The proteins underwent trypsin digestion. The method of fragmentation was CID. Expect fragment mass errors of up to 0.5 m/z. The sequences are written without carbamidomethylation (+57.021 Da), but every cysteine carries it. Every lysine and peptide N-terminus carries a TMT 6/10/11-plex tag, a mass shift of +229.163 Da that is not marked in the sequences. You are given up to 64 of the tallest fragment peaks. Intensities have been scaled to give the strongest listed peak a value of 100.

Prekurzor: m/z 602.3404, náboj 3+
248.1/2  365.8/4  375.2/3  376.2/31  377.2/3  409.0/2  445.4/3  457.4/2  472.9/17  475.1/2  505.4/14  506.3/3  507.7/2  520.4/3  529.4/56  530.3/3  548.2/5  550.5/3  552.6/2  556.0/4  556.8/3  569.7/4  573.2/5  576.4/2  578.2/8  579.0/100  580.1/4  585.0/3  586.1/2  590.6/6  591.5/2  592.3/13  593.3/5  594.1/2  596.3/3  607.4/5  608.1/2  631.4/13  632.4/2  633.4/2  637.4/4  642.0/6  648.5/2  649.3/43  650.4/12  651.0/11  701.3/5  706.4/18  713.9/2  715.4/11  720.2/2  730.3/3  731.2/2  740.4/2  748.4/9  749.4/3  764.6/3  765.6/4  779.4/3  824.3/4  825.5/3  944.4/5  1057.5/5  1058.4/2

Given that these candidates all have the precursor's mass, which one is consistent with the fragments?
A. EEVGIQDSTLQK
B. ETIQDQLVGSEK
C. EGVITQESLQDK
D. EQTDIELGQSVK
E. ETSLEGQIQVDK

The peptide is ETIQDQLVGSEK (B). Matched b and y ion counts: 1 for A, 11 for B, 2 for C, 3 for D and 3 for E.

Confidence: 0.99
Interpreted peaks:
mz,ion
376.2,y1
377.2,y1+i
472.9,b6²⁺
505.4,y2
506.3,y2+i
529.4,b7²⁺
573.2,b3
579.0,b8²⁺
592.3,y3
593.3,y3+i
631.4,y4-H2O
632.4,y4-H2O+i
649.3,y4
650.4,y4+i
651.0,b10²⁺
701.3,b4
706.4,b11-H2O²⁺
715.4,b11²⁺
748.4,y5
749.4,y5+i
944.4,b6
1057.5,b7
1058.4,b7+i